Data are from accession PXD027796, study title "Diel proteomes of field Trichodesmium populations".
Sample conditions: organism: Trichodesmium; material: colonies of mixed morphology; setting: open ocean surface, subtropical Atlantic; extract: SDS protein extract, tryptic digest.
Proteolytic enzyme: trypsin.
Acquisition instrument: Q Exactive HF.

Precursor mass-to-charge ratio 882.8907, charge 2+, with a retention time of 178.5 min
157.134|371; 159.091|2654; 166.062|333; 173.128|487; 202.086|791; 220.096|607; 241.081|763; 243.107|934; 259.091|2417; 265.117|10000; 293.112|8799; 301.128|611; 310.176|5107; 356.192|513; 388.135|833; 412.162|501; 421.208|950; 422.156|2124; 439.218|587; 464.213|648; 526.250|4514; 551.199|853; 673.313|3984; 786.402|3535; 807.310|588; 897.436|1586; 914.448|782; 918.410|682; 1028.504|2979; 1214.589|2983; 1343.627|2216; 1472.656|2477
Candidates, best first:
1) YEEEWNQLFSEYK, probability 99%
Calculated monoisotopic mass: 1763.7679 Da
Annotation:
157.134|371 "n/a"; 159.091|2654 "W immonium"; 166.062|333 "n/a"; 173.128|487 "n/a"; 202.086|791 "n/a"; 220.096|607 "n/a"; 241.081|763 "int(EE-H2O)"; 243.107|934 "int(NQ)"; 259.091|2417 "int(EE)"; 265.117|10000 "a2"; 293.112|8799 "b2"; 301.128|611 "int(WN)"; 310.176|5107 "y2"; 356.192|513 "int(NQL)"; 388.135|833 "int(EEE)"; 412.162|501 "n/a"; 421.208|950 "y3-H2O"; 422.156|2124 "b3"; 439.218|587 "y3"; 464.213|648 "n/a"; 526.250|4514 "y4"; 551.199|853 "b4"; 673.313|3984 "y5"; 786.402|3535 "y6"; 807.310|588 "n/a"; 897.436|1586 "y7-NH3"; 914.448|782 "n/a"; 918.410|682 "n/a"; 1028.504|2979 "y8"; 1214.589|2983 "y9"; 1343.627|2216 "y10"; 1472.656|2477 "y11"